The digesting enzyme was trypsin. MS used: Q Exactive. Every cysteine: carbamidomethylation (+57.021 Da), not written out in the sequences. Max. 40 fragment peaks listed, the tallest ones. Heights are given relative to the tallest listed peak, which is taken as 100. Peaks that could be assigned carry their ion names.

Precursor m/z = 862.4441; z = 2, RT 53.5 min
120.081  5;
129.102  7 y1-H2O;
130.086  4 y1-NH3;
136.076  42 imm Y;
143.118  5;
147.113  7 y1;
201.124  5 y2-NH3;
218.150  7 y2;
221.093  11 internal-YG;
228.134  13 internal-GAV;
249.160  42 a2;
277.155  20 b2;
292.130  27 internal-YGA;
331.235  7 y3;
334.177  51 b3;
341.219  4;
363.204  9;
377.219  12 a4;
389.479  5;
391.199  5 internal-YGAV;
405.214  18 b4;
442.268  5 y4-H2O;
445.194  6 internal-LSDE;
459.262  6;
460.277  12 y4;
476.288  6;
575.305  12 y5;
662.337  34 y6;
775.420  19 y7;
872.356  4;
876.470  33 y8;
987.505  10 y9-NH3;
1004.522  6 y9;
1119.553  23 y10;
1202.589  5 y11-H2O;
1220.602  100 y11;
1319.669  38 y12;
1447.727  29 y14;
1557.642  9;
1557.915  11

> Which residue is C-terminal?
K, that is, lysine.

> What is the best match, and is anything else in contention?
- LYGAVTN[Deamidated]QTLSDELAK [98%]

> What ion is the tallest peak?
The peak at m/z 1220.602 comes from y11, that is, the last 11 residues (TNQTLSDELAK), charge 1+.

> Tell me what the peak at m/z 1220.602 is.
The peak at m/z 1220.602 comes from y11, that is, the last 11 residues (TNQTLSDELAK), charge 1+.

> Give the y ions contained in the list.
y1, y2, y3, y4, y5, y6, y7, y8, y9, y10, y11, y12 and y14.